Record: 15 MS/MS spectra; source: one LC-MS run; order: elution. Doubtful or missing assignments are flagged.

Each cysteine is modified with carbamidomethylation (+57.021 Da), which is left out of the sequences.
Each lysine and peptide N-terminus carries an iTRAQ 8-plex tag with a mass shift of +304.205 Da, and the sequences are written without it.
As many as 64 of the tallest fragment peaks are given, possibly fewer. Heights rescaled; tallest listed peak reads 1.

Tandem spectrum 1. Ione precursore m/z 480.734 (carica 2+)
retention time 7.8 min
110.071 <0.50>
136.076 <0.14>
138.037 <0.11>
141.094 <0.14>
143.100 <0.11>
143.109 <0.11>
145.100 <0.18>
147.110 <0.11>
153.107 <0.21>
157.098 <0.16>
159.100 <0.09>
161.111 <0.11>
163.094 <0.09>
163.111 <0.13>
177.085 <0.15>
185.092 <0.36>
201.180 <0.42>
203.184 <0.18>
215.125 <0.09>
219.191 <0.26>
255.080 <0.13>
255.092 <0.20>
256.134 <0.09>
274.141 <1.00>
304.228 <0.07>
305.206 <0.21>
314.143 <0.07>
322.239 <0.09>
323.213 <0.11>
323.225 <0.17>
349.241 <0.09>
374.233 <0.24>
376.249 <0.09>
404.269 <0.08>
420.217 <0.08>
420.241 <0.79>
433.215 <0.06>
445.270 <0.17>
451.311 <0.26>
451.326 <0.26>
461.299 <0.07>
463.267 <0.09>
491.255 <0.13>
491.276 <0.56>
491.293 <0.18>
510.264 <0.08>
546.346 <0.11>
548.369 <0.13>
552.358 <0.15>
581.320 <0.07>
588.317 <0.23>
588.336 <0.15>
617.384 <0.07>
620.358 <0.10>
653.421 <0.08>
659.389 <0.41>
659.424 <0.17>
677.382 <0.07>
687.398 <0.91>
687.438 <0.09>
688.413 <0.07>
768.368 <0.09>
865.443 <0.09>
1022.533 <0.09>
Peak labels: no assignments
Ranked matches: unidentified
Measured neutral mass: 959.453 Da

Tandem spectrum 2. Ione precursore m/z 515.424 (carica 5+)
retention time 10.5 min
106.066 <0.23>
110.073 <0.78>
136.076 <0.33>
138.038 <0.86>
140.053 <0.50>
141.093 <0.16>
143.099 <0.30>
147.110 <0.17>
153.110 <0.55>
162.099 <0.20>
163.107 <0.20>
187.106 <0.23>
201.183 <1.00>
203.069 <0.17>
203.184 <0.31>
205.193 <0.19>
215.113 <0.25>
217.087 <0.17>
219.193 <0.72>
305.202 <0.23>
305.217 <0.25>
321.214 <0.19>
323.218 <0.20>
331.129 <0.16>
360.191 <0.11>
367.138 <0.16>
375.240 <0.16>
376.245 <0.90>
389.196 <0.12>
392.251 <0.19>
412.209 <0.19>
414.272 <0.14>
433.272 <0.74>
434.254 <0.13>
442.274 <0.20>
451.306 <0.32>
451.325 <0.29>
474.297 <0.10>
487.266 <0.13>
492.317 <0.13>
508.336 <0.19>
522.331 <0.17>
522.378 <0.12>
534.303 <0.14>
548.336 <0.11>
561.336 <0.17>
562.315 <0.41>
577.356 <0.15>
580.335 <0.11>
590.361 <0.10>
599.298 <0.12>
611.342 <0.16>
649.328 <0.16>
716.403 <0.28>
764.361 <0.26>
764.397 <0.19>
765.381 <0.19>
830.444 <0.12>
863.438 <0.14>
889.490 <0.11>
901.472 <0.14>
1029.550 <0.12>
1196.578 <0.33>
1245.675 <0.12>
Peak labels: no assignments
Ranked matches: not identified
Measured neutral mass: 2572.084 Da

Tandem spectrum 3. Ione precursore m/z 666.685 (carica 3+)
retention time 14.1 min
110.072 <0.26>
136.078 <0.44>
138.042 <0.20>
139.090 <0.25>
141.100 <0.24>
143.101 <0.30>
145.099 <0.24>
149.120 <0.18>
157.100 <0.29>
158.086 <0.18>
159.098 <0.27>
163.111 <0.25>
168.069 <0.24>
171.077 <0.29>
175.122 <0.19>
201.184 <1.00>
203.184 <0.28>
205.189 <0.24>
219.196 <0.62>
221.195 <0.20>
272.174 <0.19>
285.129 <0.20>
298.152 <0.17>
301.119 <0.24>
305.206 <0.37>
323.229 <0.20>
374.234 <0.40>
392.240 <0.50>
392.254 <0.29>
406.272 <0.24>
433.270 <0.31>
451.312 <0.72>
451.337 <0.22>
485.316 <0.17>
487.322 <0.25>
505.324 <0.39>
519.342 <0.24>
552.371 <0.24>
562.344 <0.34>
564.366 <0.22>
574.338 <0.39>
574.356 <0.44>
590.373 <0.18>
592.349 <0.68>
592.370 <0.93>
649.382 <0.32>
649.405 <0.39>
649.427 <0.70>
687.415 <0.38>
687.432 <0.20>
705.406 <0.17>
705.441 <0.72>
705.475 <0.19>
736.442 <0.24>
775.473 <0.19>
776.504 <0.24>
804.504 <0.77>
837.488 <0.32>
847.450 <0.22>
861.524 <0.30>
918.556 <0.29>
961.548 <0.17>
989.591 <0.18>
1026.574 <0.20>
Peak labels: no assignments
Ranked matches: none found
Measured neutral mass: 1997.033 Da

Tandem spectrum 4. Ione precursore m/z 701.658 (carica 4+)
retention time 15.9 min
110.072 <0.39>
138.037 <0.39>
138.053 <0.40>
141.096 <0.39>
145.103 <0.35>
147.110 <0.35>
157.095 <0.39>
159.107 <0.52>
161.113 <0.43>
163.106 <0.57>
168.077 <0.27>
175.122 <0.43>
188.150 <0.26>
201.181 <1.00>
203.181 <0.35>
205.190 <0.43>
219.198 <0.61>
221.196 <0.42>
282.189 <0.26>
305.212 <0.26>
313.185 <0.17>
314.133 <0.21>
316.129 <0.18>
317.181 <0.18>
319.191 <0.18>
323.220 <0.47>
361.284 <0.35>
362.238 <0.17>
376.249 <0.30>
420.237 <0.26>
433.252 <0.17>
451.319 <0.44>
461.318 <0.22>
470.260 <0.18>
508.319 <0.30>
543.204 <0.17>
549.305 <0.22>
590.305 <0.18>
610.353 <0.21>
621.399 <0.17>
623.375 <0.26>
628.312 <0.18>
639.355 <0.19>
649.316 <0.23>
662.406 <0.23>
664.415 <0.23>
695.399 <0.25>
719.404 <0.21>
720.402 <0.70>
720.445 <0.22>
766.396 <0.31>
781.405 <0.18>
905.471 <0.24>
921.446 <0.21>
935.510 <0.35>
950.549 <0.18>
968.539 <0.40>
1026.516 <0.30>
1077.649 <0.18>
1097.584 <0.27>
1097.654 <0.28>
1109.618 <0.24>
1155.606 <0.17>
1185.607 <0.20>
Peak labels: no assignments
Ranked matches: no reliable match
Measured neutral mass: 2802.603 Da

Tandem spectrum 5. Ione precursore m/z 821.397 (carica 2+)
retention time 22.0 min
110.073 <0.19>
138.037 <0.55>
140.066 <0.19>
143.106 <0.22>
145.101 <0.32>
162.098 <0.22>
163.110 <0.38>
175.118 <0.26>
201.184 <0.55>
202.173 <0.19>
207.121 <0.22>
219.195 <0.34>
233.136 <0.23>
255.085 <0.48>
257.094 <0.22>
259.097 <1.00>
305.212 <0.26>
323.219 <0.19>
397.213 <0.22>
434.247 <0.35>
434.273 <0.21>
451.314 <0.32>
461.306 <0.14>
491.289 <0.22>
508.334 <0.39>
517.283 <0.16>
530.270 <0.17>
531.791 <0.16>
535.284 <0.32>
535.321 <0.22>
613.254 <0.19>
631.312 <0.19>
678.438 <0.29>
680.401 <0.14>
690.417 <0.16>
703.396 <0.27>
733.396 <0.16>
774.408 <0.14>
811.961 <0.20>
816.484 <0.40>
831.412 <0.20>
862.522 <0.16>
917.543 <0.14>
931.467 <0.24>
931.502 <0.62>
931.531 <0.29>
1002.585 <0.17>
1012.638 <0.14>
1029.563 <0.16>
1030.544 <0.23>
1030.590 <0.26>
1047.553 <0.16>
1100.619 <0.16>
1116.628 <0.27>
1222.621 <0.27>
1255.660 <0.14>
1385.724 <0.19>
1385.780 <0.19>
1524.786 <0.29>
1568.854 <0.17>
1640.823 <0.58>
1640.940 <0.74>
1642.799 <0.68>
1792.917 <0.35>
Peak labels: no assignments
Ranked matches: unknown
Measured neutral mass: 1640.779 Da

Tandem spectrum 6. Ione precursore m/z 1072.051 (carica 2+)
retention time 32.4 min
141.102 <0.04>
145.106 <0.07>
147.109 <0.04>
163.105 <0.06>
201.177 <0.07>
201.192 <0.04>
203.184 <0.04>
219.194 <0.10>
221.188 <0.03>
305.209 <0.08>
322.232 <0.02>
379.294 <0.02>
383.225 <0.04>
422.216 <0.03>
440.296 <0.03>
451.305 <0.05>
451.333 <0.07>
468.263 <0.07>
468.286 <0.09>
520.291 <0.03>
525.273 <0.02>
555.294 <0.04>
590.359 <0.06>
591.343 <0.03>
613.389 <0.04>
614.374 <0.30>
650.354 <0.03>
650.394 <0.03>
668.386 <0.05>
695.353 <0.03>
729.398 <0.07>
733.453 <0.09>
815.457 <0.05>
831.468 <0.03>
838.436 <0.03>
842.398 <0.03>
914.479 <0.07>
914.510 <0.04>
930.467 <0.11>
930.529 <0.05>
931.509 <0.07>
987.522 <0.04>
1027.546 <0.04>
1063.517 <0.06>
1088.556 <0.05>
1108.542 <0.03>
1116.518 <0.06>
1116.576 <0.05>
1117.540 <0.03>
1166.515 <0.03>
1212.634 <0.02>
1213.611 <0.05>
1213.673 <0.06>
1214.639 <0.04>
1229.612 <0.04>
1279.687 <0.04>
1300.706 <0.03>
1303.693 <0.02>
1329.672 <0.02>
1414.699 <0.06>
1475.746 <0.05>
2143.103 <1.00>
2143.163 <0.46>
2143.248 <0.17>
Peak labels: 451.305 [y1 +K] | 614.374 [y2 +Y] | 1212.634 [y8] | 468.286 [b1 +Y] | 555.294 [b2 +S] | 668.386 [b3 +I] | 815.457 [b4 +F] | 930.467 [b5 +D] | 987.522 [b6 +G] | 1116.576 [b7 +E] | 1229.612 [b8 +I] | 1414.699 [b10 +GQ] | 650.394 [b3-H2O] | 440.296 [a1] | 1088.556 [a7] | 305.209 [tag ion]
Ranked matches:
- YSIFDGEIGQNYK at M+1 (90%)
Monoisotopic mass: 2141.1254 Da
Measured neutral mass: 2142.087 Da (M+1 peak)
Order taken from the database: G9-Q10

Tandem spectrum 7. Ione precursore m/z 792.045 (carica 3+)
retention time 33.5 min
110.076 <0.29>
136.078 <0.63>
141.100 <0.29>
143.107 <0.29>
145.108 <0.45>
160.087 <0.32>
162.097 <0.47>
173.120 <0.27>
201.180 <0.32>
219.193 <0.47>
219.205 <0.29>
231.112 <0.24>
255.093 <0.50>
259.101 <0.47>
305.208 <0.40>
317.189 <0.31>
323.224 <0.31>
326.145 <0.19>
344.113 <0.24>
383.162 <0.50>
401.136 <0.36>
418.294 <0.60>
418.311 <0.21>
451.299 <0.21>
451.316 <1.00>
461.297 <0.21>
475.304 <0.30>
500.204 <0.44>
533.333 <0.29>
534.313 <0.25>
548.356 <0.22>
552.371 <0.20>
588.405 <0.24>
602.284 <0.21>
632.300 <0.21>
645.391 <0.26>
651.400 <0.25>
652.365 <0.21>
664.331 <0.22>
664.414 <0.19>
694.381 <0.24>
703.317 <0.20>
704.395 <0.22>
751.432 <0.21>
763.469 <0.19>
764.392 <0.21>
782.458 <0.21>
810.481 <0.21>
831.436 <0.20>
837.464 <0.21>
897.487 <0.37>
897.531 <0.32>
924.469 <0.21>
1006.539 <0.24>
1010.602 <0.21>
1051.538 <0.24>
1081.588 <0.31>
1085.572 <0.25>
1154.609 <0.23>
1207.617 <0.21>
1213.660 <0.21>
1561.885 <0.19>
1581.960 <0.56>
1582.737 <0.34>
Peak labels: 764.392 [y6] | 475.304 [b2 +AV] | 632.300 [y10-H2O²⁺] | 136.078 [imm Y] | 305.208 [tag ion]
Ranked matches:
- AVGLIYGDWDESYSEIPR (30%)
- AVGIIYGDWDESYSEIPR (30%)
- GIHPSDLFQMMEDRTHR (15%)
- other (25%)
Measured neutral mass: 2373.113 Da

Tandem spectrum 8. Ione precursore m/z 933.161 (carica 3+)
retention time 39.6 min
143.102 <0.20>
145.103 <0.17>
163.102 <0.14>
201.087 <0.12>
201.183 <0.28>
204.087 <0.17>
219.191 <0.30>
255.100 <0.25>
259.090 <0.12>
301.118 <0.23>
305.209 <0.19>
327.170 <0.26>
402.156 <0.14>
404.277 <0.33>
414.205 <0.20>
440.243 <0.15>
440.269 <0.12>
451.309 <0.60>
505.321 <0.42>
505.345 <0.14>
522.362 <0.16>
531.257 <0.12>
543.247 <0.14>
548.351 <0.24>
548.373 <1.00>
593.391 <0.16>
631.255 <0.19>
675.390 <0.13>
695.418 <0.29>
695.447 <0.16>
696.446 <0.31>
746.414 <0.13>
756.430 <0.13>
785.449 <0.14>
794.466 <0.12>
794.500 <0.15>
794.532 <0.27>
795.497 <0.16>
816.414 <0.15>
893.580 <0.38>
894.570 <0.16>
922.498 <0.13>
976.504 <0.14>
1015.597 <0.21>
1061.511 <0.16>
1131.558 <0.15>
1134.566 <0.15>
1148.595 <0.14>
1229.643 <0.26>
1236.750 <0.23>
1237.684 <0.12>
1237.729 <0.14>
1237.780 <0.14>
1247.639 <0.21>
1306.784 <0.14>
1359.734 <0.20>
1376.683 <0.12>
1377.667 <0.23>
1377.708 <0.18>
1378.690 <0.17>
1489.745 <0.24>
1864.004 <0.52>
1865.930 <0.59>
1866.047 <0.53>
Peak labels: no assignments
Ranked matches: unidentified
Measured neutral mass: 2796.461 Da
Part of the spectrum fits: VTPSGADESVEIGAGDLVVFPK [z=3] - 505.321 [b2] | 548.373 [y2] | 695.447 [y3] | 794.500 [y4] | 893.580 [y5] | 1247.639 [b10] | 1306.784 [y10] | 1376.683 [b11]

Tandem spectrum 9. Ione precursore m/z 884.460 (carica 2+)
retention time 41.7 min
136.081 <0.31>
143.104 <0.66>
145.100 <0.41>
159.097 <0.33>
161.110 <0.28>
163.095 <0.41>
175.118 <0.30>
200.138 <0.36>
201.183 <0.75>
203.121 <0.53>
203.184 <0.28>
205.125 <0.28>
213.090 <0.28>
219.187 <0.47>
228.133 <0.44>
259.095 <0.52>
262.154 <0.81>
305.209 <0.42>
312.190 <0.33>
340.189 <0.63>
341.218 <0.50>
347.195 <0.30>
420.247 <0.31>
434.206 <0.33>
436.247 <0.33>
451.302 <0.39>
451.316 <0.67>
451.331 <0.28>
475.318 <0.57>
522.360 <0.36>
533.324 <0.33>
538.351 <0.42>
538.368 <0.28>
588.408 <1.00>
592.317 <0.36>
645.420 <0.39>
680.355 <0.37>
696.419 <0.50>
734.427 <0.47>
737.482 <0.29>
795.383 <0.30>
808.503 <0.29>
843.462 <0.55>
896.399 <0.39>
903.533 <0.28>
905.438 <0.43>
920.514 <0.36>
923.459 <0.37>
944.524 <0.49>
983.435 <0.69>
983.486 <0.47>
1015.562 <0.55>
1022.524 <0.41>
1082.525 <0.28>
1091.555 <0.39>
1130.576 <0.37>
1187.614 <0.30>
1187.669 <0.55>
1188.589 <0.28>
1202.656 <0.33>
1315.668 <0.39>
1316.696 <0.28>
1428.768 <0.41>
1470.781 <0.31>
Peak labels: no assignments
Ranked matches: not identified
Measured neutral mass: 1766.905 Da

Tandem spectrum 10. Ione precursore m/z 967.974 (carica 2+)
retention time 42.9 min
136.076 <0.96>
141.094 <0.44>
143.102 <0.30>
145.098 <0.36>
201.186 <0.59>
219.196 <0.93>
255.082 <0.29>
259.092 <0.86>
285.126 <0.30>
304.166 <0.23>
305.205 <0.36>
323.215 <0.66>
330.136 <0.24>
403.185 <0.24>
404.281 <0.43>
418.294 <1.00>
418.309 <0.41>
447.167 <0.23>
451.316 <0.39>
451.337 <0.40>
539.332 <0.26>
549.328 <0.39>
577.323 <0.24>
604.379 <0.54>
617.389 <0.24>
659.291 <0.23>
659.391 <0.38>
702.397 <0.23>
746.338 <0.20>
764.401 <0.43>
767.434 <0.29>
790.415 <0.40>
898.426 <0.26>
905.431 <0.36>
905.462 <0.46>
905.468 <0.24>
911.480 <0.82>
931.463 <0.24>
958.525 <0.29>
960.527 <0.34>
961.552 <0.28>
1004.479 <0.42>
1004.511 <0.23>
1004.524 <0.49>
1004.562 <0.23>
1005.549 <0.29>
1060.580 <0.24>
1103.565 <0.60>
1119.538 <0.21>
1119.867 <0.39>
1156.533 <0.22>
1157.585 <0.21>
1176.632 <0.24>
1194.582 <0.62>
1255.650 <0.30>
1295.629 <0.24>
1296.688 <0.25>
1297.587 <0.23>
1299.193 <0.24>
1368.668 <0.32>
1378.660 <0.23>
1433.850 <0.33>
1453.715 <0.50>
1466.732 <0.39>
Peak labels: no assignments
Ranked matches: no confident match
Measured neutral mass: 1933.933 Da

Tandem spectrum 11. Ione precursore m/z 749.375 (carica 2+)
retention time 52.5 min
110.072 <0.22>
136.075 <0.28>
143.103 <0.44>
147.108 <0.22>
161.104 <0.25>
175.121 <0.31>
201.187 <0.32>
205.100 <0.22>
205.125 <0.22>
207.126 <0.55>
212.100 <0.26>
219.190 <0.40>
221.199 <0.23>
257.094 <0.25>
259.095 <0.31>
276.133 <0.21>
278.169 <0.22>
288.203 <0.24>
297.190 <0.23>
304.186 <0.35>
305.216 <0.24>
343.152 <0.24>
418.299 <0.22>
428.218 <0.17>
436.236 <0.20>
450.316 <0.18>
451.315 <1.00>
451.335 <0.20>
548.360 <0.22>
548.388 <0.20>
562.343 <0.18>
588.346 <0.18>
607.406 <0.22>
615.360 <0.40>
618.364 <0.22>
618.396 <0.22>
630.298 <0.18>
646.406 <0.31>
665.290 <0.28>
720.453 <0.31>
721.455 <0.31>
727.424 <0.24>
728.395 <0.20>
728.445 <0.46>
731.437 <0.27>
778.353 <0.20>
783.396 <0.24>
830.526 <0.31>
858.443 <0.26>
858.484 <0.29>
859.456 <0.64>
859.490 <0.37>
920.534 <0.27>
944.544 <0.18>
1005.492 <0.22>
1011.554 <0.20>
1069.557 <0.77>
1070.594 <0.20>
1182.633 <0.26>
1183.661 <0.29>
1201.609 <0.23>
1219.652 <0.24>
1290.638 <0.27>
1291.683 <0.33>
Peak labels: no assignments
Ranked matches: none found
Measured neutral mass: 1496.735 Da

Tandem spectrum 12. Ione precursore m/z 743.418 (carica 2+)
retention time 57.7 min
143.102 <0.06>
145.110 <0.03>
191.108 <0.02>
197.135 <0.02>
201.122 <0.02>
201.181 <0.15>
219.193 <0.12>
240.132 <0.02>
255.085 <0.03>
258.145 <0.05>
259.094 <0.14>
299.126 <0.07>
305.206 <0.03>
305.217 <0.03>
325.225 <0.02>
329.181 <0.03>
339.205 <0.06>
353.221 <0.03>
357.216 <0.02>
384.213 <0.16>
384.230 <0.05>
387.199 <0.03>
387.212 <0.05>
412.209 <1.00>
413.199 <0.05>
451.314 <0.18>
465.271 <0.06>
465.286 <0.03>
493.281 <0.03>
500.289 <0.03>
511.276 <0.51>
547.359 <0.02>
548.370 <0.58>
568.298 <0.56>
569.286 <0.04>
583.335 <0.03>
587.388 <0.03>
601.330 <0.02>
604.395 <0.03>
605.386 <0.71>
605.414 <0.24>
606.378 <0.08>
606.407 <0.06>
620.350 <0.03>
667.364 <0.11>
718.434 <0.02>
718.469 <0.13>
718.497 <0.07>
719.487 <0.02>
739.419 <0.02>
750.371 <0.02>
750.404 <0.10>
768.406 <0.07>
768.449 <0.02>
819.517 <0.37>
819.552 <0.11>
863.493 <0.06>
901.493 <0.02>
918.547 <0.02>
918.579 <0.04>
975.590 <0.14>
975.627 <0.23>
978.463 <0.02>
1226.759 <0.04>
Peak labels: no assignments
Ranked matches: unidentified
Measured neutral mass: 1484.821 Da

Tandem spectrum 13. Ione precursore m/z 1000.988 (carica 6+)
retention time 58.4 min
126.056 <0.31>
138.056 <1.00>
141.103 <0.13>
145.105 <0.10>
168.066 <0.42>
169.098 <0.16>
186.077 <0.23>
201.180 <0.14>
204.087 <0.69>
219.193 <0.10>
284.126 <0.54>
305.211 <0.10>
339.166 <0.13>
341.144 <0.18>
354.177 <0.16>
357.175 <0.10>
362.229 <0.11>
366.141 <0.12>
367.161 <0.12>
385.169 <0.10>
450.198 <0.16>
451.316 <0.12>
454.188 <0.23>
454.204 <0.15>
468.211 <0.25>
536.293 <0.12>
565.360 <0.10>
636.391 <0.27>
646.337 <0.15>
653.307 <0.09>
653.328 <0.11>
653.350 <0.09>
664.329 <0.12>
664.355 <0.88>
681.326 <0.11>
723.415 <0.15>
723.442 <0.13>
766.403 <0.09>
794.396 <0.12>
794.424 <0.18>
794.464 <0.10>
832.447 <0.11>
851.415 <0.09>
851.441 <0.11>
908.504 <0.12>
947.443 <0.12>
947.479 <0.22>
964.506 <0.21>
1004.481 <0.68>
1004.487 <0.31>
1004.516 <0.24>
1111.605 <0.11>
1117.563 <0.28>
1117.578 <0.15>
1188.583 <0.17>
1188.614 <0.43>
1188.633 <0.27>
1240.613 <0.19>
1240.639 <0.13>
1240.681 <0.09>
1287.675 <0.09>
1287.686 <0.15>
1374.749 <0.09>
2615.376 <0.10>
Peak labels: no assignments
Ranked matches: none found
Measured neutral mass: 5999.884 Da

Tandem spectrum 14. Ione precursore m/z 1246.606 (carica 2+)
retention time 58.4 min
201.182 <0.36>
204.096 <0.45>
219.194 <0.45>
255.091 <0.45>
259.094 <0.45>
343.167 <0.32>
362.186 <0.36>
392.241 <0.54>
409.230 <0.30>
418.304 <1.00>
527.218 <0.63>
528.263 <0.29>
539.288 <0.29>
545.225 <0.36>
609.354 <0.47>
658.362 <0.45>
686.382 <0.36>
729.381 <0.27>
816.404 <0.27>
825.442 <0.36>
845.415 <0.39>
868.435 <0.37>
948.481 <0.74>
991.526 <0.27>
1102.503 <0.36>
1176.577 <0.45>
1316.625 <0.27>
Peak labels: 609.354 [y5] | 868.435 [y8 +GSD] | 1102.503 [y10 +SF] | 1316.625 [y12 +VD] | 392.241 [b1 +S] | 686.382 [b3 +FF] | 948.481 [b5 +DF] | 1176.577 [b7 +ID] | 658.362 [a3]
Ranked matches:
- SFFDFIDVDSFGSDSSFLR (90%)
Monoisotopic mass: 2491.1850 Da
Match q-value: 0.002
Measured neutral mass: 2491.197 Da
Order taken from the database: D4-F5, I6-D7, V8-D9, S10-F11, G12-D14, S15-R19

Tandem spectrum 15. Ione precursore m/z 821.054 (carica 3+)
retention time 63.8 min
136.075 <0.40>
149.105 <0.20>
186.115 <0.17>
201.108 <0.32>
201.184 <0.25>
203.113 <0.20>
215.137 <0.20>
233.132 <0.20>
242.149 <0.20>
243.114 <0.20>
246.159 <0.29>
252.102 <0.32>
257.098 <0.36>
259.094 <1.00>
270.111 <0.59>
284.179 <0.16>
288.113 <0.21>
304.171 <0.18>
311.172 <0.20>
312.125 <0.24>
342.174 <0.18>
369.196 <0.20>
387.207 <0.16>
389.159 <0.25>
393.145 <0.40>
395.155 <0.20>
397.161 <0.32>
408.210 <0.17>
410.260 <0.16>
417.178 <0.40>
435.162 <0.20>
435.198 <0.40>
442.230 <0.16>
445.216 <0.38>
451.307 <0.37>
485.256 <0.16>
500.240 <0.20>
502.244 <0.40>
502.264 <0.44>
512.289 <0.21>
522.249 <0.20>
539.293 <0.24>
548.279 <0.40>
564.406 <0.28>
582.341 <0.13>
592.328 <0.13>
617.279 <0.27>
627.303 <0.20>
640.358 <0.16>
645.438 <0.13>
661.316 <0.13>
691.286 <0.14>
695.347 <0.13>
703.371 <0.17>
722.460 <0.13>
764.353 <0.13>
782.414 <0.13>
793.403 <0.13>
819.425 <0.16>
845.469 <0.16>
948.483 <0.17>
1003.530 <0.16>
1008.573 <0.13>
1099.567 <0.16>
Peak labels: no assignments
Ranked matches: none found
Measured neutral mass: 2460.140 Da

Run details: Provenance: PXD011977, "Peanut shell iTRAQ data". Sampled organism(s): Arachis hypogaea. Sample details: run type: fraction series; material: shell; extract: high-pH reversed-phase peptide fraction; itraq channels: mixed treatment conditions. The protease here was trypsin. The experiment used TripleTOF 5600 as its mass spectrometer.